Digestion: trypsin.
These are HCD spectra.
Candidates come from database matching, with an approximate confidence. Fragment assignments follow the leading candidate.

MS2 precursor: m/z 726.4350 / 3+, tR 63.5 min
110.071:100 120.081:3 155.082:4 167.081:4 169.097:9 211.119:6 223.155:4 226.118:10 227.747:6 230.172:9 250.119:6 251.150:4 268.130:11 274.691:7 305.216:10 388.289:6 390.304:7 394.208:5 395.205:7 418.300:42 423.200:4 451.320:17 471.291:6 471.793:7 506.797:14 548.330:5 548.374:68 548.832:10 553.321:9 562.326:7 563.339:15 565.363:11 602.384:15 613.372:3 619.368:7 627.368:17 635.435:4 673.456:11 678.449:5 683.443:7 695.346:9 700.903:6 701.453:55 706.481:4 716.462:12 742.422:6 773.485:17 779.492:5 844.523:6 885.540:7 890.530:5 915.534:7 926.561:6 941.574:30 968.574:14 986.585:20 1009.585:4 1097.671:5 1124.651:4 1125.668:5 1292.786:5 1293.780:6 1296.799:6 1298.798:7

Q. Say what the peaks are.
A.
y1 +K[TMTpro]: 451.32
y2 +P: 548.37
y2^2+: 274.69
y4 +PA: 716.46
y5 +G: 773.49
y6 +A: 844.52
y7 +P: 941.57
y7^2+: 471.29
b1 +[TMTpro]-L: 418.30
b3 +PS: 602.38
b4 +V: 701.45
b6 +PS: 885.54
b7 +T: 986.59
b8^2+ +H: 562.33
b4-18: 683.44
b7-18: 968.57
b8-18^2+: 553.32
a1: 390.30
a4: 673.46
int(GP): 155.08
int(PA): 169.10
int(HL-28): 223.16
int(PAG): 226.12
int(HL): 251.15
int(PAGPA): 394.21
int(PSTH): 423.20
immonium H: 110.07
tag ion: 305.22
y7^2+ isotope: 471.79

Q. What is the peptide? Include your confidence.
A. {"[TMTpro]-LPSVPSTHLPAGPAPK[TMTpro]": "99%"}

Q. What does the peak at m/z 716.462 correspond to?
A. The peak at m/z 716.462 belongs to y4, i.e. the last 4 residues (PAPK), charge 1+.

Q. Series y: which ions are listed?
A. y1, y2, y4, y5, y6 and y7.